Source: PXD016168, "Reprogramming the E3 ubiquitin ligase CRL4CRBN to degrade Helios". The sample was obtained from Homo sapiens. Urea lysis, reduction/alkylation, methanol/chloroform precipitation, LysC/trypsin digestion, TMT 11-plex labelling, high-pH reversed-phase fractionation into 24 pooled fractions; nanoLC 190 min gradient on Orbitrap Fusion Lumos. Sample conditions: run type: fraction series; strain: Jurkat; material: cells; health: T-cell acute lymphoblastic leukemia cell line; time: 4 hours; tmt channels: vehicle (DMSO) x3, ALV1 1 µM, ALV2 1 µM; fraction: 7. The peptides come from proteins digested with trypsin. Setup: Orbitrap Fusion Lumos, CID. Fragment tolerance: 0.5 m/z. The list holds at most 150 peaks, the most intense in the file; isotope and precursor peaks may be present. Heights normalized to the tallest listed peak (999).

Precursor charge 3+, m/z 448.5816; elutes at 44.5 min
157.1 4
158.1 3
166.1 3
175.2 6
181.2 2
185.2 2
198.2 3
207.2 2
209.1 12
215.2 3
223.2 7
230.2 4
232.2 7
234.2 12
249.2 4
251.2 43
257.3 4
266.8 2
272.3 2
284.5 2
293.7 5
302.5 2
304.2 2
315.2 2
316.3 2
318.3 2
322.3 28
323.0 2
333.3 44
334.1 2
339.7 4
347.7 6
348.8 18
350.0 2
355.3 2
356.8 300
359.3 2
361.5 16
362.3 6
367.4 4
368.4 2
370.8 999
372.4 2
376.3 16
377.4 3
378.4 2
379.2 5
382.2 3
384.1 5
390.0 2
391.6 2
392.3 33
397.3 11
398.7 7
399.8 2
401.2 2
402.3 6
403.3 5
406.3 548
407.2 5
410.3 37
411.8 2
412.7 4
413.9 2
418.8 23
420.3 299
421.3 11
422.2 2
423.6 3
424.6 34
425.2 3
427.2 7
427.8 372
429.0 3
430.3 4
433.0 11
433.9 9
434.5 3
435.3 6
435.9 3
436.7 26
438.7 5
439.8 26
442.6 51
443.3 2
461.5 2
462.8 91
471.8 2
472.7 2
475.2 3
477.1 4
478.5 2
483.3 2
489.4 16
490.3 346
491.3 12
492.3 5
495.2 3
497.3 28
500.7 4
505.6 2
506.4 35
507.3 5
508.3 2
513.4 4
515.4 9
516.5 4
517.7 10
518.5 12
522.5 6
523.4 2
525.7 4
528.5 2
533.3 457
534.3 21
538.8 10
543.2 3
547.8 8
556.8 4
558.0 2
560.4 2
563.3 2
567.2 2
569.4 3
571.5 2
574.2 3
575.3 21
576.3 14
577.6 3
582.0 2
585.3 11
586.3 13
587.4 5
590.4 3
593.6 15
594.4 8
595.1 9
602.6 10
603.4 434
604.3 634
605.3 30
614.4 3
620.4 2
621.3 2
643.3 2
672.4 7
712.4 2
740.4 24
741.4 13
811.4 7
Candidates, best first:
1. [TMT6plex]-MELHALSTGR	99%
Mods: a TMT 6/10/11-plex tag on the N-terminus | Formula: C54[13C]4H99N16[15N]O17S | Theoretical neutral mass: 1342.7230 Da | Explained intensity: 79% | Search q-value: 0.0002 | Measured neutral mass: 1342.723 Da
Peak annotations: 370.8 [b(4)^2] | 406.3 [b(5)^2] | 418.8 [y(8)-18^2] | 420.3 [y(4)] | 421.3 [y(4) iso1] | 427.8 [y(8)^2] | 442.6 [p-18^3] | 462.8 [b(6)^2] | 490.3 [b(2)] | 491.3 [b(2) iso1] | 497.3 [b(7)-18^2] | 506.4 [b(7)^2] | 533.3 [y(5)] | 534.3 [y(5) iso1] | 575.3 [a(3)] | 603.4 [b(3)] | 604.3 [y(6)] | 605.3 [y(6) iso1] | 740.4 [b(4)]